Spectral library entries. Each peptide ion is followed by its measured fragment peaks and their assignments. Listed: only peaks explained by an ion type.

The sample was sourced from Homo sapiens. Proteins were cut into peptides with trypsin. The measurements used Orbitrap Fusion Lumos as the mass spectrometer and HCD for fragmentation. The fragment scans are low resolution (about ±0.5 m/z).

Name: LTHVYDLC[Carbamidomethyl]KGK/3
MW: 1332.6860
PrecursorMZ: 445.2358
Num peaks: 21
129.07 100 y1-H2O
136.00 44 immonium Y
147.00 18 y1
186.09 14 y2-H2O
187.07 28 a2 or y2-NH3
204.08 33 y2
215.11 11 b2
303.12 8 y5²⁺
332.26 32 y3
334.23 13 b3-H2O
352.22 34 b3
353.16 10 b3 13C
373.97 8 y9³⁺
423.25 8 a4
475.23 9 y4-NH3
492.21 51 y4
605.38 14 y5
720.38 12 y6
729.35 9 b6
883.33 23 y7
982.39 10 y8
ID confidence: 0.99